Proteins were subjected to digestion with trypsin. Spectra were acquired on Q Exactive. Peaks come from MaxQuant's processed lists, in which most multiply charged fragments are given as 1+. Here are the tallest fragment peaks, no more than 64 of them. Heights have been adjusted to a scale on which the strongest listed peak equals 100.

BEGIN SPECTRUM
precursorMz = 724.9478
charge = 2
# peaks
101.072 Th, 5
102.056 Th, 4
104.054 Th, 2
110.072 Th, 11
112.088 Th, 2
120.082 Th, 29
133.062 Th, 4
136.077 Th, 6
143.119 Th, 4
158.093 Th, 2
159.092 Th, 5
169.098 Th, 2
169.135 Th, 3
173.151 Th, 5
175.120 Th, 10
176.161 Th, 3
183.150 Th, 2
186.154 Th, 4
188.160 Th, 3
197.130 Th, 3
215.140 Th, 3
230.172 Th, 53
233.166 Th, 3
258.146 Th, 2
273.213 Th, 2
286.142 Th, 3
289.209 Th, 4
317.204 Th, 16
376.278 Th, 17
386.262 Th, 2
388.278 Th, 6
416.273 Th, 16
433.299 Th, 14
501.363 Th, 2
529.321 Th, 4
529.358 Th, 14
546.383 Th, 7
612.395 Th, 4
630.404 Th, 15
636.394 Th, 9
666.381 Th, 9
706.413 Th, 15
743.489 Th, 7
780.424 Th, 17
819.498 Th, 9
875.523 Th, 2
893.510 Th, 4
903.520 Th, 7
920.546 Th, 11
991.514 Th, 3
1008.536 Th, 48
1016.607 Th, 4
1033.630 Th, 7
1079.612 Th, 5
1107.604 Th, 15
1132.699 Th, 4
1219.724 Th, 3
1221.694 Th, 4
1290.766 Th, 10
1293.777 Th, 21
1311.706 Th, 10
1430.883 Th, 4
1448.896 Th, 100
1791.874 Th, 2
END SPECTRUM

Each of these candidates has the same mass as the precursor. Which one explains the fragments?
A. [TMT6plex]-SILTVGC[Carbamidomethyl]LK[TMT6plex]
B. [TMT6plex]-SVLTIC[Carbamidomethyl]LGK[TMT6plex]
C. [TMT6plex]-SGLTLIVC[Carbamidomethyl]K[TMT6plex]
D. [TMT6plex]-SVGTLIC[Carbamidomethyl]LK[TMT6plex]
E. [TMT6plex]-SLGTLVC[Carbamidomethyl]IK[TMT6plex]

B fits best. A count of matched b and y ions gives 5 for A, 15 for B, 3 for C, 5 for D and 3 for E.

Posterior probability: 0.99
Peak assignments:
230.172 tag ion
289.209 a1
317.204 b1
376.278 y1
388.278 a2
416.273 b2
433.299 y2
501.363 a3
529.358 b3
546.383 y3
612.395 b4-H2O
630.404 b4
706.413 y4
743.489 b5
819.498 y5
875.523 a6
903.520 b6
920.546 y6
1016.607 b7
1033.630 y7
1132.699 y8
1448.896 parent